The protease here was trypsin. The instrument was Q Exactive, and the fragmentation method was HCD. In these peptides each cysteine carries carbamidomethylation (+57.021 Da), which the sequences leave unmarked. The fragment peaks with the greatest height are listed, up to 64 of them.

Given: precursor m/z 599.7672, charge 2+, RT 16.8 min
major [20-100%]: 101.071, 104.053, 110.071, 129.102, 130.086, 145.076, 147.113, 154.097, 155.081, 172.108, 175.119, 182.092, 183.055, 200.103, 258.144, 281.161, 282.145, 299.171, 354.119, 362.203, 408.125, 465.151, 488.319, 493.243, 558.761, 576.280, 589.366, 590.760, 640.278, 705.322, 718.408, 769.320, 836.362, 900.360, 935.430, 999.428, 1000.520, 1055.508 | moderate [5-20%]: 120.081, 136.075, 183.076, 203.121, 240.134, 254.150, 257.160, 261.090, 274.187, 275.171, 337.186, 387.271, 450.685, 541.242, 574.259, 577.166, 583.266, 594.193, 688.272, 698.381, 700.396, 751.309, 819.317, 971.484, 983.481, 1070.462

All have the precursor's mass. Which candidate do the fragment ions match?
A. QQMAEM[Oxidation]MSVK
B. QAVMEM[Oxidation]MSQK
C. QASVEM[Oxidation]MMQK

B
Counting the matched b and y ions gives 2 for A, 12 for B and 5 for C.

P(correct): 0.95
Fragment assignments: 101.071 a1, 104.053 imm M, 129.102 y1-H2O, 130.086 y1-NH3, 147.113 y1, 172.108 a2, 182.092 b2-H2O, 183.076 b2-NH3, 200.103 b2, 257.160 y2-H2O, 258.144 y2-NH3, 261.090 int(ME), 275.171 y2, 281.161 b3-H2O, 282.145 b3-NH3, 299.171 b3, 362.203 y3, 408.125 int(MEM[Oxidation]), 450.685 y7++, 493.243 y4, 541.242 b5-H2O, 576.280 y5-CH4SO, 590.760 precursor-H2O++, 640.278 y5, 688.272 b6-H2O, 705.322 y6-CH4SO, 751.309 y6-H2O, 769.320 y6, 819.317 b7-H2O, 836.362 y7-CH4SO, 900.360 y7, 935.430 y8-CH4SO, 999.428 y8, 1070.462 y9